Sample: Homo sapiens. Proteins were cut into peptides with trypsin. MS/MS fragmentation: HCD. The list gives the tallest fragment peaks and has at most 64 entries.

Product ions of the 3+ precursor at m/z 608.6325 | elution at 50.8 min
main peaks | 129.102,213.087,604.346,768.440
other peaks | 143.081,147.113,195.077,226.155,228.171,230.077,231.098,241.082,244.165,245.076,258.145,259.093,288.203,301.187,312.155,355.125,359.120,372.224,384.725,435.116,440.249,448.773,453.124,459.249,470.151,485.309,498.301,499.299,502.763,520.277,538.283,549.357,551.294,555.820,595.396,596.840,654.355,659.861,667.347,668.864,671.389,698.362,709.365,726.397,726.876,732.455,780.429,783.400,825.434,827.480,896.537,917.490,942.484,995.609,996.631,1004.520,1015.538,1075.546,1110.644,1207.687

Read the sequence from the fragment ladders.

The neutral mass is 1822.876 Da for the 3+ precursor at m/z 608.6325.

y series (read from the C-terminus; start 19.018, water plus a proton):
y1 147.113: +128.095 = K
y2 244.165: +97.052 = P
y3 301.187: +57.022 = G
y4 372.224: +71.037 = A
y5 485.309: +113.085 = L/I
y6 671.389: +186.080 = W
y7 768.440: +97.051 = P
y8 896.537: +128.097 = K
y9 995.609: +99.072 = V
y10 1110.644: +115.035 = D
y11 1207.687: +97.043 = P
From: last y ion; to: whole peptide (MH+); difference: 616.20 = a gap that this step does not resolve

Combined: [gap 616.20]PDVKPWLAGPK. These steps give only the mass of each gap. L stands for leucine or isoleucine, which have the same mass.

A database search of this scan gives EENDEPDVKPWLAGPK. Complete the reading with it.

The gap of 616.20 is EENDE, calculated 616.198.
Peptide mass: 1822.874 Da (calculated).

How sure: 99%
Fragment ions:
129.102 y1-H2O
147.113 y1
213.087 int PD
226.155 y2-H2O
228.171 int VK
230.077 int ND
231.098 a2
241.082 b2-H2O
244.165 y2
245.076 int DE
259.093 b2
301.187 y3
312.155 int PDV
355.125 b3-H2O
359.120 int END
372.224 y4
384.725 y7 2+
440.249 int PDVK
448.773 y8 2+
470.151 b4-H2O
485.309 y5
498.301 y9 2+
555.820 y10 2+
604.346 y11 2+
654.355 y6-NH3
659.861 y12-H2O 2+
668.864 y12 2+
671.389 y6
768.440 y7
783.400 y14 2+
896.537 y8
995.609 y9
1110.644 y10
1207.687 y11